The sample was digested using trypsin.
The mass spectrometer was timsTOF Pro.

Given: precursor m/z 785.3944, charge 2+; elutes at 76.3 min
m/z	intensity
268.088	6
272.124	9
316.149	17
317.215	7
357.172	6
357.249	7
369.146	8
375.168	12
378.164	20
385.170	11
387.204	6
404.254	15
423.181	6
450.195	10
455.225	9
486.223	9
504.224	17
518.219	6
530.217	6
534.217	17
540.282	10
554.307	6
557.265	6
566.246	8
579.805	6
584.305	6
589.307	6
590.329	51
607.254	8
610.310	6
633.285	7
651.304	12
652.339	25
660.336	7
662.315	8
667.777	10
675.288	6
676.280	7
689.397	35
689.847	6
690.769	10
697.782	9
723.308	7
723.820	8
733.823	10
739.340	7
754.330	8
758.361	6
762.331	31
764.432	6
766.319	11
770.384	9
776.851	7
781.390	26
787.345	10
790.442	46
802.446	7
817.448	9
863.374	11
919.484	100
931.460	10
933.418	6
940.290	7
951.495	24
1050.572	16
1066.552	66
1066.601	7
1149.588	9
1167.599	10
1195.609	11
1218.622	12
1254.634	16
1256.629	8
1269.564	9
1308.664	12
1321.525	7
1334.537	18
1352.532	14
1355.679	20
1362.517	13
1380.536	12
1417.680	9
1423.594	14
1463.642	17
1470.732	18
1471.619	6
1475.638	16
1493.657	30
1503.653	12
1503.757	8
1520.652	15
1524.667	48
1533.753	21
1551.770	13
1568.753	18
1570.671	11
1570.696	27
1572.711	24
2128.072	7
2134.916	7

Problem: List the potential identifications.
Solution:
* VDTSTFETVWSGIK	0.99

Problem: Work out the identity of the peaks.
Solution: 316.149 b3, 317.215 y3, 378.164 int. TFE, 385.170 b4-H2O, 387.204 int. TVW, 404.254 y4, 486.223 b5-H2O, 504.224 b5, 584.305 y10++, 590.329 y5, 633.285 b6-H2O, 651.304 b6, 689.397 y6, 762.331 b7-H2O, 790.442 y7, 863.374 b8-H2O, 919.484 y8, 1066.552 y9, 1149.588 y10-H2O, 1167.599 y10, 1254.634 y11, 1355.679 y12

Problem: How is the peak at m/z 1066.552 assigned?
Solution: m/z 1066.552 is assigned as y9, that is, the last 9 residues (FETVWSGIK), charge 1+.

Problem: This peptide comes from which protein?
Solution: Glucosidase 2 subunit beta (LOC110538428, A0A8K9WPF6, Oncorhynchus mykiss), residues 292 to 305 (shared; other genes: 4).

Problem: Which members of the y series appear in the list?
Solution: y3, y4, y5, y6, y7, y8, y9, y10, y11 and y12.

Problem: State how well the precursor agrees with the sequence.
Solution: The calculated value is m/z 785.3934, and the resulting error is +1.3 ppm.